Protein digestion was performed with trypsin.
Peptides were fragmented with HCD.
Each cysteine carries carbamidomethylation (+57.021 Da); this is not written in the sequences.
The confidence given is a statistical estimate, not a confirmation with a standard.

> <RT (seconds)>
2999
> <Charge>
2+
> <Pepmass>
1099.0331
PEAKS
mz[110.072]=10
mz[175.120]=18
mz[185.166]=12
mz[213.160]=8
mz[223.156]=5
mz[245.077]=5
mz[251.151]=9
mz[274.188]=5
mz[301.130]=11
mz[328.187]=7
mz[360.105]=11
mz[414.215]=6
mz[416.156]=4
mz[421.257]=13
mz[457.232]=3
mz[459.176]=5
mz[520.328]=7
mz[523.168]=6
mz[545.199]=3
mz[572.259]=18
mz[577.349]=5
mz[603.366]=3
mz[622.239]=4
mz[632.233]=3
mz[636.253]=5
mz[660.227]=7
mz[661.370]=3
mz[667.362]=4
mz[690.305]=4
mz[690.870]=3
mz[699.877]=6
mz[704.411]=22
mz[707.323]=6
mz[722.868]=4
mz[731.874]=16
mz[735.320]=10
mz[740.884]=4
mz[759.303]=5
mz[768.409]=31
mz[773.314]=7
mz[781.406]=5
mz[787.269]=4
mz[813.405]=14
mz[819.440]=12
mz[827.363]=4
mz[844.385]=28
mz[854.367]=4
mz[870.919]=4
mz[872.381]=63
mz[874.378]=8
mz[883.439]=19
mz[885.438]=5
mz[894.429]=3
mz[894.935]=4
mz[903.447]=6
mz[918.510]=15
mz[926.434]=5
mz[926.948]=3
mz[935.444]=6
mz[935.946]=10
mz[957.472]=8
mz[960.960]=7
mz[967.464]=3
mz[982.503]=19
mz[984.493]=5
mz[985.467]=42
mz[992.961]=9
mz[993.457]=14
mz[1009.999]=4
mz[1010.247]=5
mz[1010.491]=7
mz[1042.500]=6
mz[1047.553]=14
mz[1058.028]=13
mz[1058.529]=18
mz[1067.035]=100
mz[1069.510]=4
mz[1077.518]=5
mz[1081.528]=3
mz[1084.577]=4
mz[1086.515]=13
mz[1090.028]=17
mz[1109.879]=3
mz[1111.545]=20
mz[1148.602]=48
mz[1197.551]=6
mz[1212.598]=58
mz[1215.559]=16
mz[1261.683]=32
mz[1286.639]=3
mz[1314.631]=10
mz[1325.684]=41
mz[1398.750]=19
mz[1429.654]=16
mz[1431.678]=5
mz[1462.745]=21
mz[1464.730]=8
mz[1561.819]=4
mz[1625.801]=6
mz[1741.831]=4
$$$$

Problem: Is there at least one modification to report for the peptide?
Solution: Reportable modification: yes; oxidation on M14.

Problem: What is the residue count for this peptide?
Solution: Residue count: 18.

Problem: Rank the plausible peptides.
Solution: IVDEDYHLTEVDTM(ox)VFVR
Match confidence: near certain, 99%

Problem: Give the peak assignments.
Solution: 1067.035 precursor-CH4SO(2+), 872.381 b7, 1212.598 y10, 1148.602 y10-CH4SO, 985.467 b8, 1325.684 y11, 1261.683 y11-CH4SO, 768.409 y6, 844.385 a7, 704.411 y6-CH4SO, 1462.745 y12, 1111.545 y9, 982.503 y8, 1398.750 y12-CH4SO, 883.439 y7, 572.259 b5, 175.120 y1, 1090.028 precursor-H2O(2+), 1429.654 b12, 731.874 y12(2+), 1215.559 b10, 918.510 y8-CH4SO, 1047.553 y9-CH4SO, 813.405 y13(2+), 993.457 y16(2+) iso1, 421.257 y3, 1086.515 b9, 819.440 y7-CH4SO, 185.166 a2, 360.105 internal DED, 301.130 internal YH, 110.072 imm H, 735.320 b6, 1314.631 b11, 935.946 y15(2+) iso1, 992.961 y16(2+), 251.151 internal HL, 213.160 b2, 957.472 a8, 1010.491 y17-CH4SO(2+), 960.960 y16-CH4SO(2+), 520.328 y4, 328.187 b3, 699.877 y12-CH4SO(2+), 903.447 y15-CH4SO(2+), 523.168 internal DEDY, 414.215 internal YHL, 935.444 y15(2+), 707.323 a6, 1625.801 y13, 1197.551 b10-H2O, 1042.500 y17(2+), 459.176 internal VDED, 781.406 y13-CH4SO(2+), 223.156 internal HL-CO, 245.077 internal DE, 926.434 y15-H2O(2+), 274.188 y2, 854.367 b7-H2O, 870.919 y14(2+), 416.156 internal DYH, 667.362 y5, 722.868 y12-H2O(2+), 545.199 internal EDYH, 967.464 b8-H2O, 603.366 y5-CH4SO, 1286.639 a11, 457.232 b4